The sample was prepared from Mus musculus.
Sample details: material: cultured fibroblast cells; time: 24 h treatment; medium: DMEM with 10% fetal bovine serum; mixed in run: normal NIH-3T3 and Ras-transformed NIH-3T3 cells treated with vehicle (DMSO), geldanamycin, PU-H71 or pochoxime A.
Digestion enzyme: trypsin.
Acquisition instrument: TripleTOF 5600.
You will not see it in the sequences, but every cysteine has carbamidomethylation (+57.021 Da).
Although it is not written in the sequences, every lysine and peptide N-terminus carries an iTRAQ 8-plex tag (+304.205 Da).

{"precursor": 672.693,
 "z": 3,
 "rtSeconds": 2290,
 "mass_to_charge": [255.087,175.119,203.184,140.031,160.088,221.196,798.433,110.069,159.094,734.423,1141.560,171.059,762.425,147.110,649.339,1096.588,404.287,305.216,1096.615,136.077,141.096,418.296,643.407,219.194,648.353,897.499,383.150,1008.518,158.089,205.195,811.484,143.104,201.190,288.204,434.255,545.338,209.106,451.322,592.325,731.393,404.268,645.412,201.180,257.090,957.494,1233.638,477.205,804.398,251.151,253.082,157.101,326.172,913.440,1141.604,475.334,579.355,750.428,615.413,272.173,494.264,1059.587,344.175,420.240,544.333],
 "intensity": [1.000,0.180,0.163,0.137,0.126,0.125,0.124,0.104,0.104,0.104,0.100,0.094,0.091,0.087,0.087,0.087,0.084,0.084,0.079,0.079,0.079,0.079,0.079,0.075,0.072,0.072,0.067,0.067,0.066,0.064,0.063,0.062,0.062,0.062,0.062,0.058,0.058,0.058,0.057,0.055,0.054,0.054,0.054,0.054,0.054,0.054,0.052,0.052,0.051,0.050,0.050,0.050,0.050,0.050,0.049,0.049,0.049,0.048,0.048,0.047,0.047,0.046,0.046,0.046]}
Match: ESAGLIPSPELQEWR [almost certain, 99%]
Calculated mass: 2015.0631 Da; Matched intensity: 16%; Backbone bonds with an ion: 8 of 14; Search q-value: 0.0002; Protein: 55 kDa erythrocyte membrane protein (Mpp1, P70290); Order not fixed by the main ion series: S2-A3, P7-S8, P9-E10, L11-W14
Identified fragments: [(159.094, "immonium W"), (175.119, "y1"), (344.175, "y2-17"), (434.255, "b1"), (592.325, "b3"), (649.339, "b4"), (731.393, "y5"), (762.425, "b5"), (957.494, "y7"), (1059.587, "b8"), (1141.560, "y9")]